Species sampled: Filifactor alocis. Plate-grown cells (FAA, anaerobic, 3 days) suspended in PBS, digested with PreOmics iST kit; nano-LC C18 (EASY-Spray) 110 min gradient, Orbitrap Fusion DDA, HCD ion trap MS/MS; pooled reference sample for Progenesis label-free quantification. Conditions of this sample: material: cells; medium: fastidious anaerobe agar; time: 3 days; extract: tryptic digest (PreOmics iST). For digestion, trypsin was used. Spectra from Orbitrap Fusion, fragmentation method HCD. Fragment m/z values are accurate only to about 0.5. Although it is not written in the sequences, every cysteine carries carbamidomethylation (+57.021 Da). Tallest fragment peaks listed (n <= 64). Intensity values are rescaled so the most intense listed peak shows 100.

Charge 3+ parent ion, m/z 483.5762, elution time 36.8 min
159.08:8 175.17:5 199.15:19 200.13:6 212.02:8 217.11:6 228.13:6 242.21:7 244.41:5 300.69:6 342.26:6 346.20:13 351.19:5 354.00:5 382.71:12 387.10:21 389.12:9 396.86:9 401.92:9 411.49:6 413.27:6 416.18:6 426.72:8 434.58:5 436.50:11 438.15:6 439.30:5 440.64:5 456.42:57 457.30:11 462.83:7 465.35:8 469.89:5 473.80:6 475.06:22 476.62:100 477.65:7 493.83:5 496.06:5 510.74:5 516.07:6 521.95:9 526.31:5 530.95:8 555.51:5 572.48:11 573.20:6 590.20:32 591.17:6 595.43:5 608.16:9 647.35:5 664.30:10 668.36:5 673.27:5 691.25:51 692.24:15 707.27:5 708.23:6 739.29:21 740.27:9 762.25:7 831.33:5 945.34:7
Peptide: IKFPNSATDENGR, probability 99%
Molecular formula: C61H97N19O22; Theoretical neutral mass: 1447.7056 Da; Intensity explained: 26%; Bonds covered: 8 of 12; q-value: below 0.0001; Taxon: Filifactor alocis; Observed mass: 1447.707 Da; Residues whose order the peaks leave open: P4-S6, E10-G12
Peak assignments:
175.17: y1
242.21: b2
346.20: y3 or y6++
389.12: b3
475.06: y4
521.95: y10-H2O++
573.20: y5-NH3
590.20: y5
591.17: y5 M+1
668.36: y12++
691.25: y6
692.24: y6 M+1
762.25: y7